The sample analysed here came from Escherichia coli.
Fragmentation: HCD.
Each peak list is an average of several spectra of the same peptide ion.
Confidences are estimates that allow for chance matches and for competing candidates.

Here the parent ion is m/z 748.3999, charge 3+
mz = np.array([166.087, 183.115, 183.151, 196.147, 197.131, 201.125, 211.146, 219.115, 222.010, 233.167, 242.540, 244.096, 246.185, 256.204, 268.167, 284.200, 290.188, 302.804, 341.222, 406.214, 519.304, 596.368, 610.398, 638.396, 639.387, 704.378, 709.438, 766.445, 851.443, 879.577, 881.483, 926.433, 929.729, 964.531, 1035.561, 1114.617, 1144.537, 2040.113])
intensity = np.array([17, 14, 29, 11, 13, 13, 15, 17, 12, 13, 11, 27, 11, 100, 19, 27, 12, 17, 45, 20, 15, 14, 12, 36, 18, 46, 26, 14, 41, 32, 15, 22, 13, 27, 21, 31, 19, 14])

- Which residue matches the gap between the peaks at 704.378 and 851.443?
  Peak-to-peak difference 147.065; matches phenylalanine (F), residue mass 147.068.

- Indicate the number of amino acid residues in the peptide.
  Residue count: 21.

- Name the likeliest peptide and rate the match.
  [Carbamidomethyl]-IPISGIAGDQQAALFGQLCVK[Carbamidomethyl] [very strong, 99%]

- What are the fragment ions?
  244.096 AGD internal; 268.167 b2; 406.214 y3; 519.304 y4; 610.398 a6; 638.396 b6; 704.378 y6; 709.438 b7; 766.445 b8; 851.443 y7; 881.483 b9; 964.531 y8; 1035.561 y9; 2040.113 b20

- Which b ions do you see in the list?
  b2, b6, b7, b8, b9 and b20.

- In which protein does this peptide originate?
  Glycerol kinase (glpK, P0A6F3), residues 238 to 258.

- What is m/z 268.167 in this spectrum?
  m/z 268.167 = b2; the first 2 residues (IP), charge 1+.